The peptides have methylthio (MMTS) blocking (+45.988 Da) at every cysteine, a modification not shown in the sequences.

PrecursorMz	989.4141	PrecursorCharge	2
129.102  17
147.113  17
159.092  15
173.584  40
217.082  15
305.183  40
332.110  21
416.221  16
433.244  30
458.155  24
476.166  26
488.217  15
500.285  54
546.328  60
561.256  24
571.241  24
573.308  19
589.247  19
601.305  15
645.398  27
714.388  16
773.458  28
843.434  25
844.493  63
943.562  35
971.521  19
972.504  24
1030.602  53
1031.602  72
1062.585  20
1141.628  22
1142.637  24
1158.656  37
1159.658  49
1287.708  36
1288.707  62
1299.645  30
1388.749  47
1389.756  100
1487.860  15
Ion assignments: 159.092 -> Imm-W, 500.285 -> y4, 714.388 -> y6, 1299.645 -> y11
Match: WNDNCPSWNTVDPEVR
Certainty: 60%
Neutral mass: 1976.814 Da
Probable second peptide in the scan: TDDSGLTEQSVAQVLQSAK (2+, m/z 988.99): 147.113 -> y1, 217.082 -> b2, 305.183 -> y3, 332.110 -> b3, 433.244 -> y4, 546.328 -> y5, 589.247 -> b6, 844.493 -> y8, 943.562 -> y9

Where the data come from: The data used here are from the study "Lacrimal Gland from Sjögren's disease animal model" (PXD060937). The sample analysed here came from Mus musculus. Recorded for this sample: material: lacrimal gland; strain: NOR/LtJ (NOD-derived); health: Sjögren's disease model (dry eye); time: 38 weeks of age; extract: urea lysate, S-Trap tryptic digest. Digestion protease: trypsin. Instrument: Orbitrap Fusion ETD (fragmentation by HCD).